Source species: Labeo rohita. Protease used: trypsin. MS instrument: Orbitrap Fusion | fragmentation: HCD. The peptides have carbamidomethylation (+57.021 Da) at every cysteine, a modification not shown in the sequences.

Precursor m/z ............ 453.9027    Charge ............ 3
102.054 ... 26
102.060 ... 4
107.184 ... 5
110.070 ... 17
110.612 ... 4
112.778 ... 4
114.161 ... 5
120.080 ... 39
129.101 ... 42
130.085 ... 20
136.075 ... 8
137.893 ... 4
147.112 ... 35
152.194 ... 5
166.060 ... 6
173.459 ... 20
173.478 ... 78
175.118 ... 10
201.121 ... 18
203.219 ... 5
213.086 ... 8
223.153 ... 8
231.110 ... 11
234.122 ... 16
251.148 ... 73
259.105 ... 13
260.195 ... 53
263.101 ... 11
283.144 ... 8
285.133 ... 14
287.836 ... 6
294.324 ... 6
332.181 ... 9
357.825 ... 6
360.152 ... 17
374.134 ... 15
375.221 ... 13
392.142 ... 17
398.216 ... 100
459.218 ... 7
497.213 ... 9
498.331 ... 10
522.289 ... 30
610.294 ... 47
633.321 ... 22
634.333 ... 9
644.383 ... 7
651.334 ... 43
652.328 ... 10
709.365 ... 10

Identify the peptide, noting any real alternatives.
LHFPDVEFDIK
Probability: 99%
Close rivals: none

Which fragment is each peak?
y1: 147.112
y2: 260.195
y3: 375.221
y4: 522.289
y5: 651.334
b2: 251.148
b3: 398.216
b5: 610.294
b6: 709.365
y1-18: 129.101
y1-17: 130.085
y5-18: 633.321
a2: 223.153
int(PD): 213.086
int(FD): 263.101
int(HF): 285.133
int(FPD): 360.152
int(EFD-18): 374.134
int(EFD): 392.142
int(FPDV): 459.218
int(HFPD): 497.213
immonium E: 102.054
immonium H: 110.070
immonium F: 120.080

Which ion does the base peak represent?
What appears at m/z 398.216 is b3, namely the first 3 residues (LHF), charge 1+.

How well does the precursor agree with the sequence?
Calculated m/z: 453.9030; error: -0.6 ppm.

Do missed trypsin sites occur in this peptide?
No missed cleavages.